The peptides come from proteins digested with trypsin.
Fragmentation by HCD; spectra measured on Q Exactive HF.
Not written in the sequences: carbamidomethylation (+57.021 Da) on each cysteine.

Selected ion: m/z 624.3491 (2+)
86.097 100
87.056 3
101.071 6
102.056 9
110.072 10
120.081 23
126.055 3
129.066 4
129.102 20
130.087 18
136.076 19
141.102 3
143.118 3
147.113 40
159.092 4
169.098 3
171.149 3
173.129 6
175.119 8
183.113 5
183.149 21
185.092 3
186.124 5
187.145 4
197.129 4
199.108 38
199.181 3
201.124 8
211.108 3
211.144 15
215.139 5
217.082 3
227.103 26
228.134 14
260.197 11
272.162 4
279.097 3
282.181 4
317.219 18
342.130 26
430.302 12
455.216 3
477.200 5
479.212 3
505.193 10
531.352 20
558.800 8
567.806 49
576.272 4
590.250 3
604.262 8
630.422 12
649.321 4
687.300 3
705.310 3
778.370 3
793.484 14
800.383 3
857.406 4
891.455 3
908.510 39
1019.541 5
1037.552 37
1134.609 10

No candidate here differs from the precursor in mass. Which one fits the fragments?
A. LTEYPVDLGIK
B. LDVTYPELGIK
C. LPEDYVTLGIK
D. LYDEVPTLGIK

Select C (LPEDYVTLGIK).

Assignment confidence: 0.99
Annotation:
immonium L/I	86.097
y10^2	567.806
y1	147.113
y8	908.510
int PE-CO	199.108
y9	1037.552
int PE	227.103
int PED	342.130
a2	183.149
y1-H2O	129.102
y5	531.352
immonium Y	136.076
y3	317.219
y1-NH3	130.087
b2	211.144
y7	793.484
y6	630.422
y4	430.302
y2	260.197
y10	1134.609
int PEDY	505.193
immonium E	102.056
int PEDYV	604.262
int VT	201.124
y10-H2O^2	558.800
int VT-CO	173.129
int VT-H2O	183.113
y9-H2O	1019.541
int TL	215.139
int TLG	272.162
int TL-H2O	197.129
int TL-CO	187.145
int DY	279.097
int PEDYVT	705.310
b4	455.216
b7-H2O	800.383
int DYVT	479.212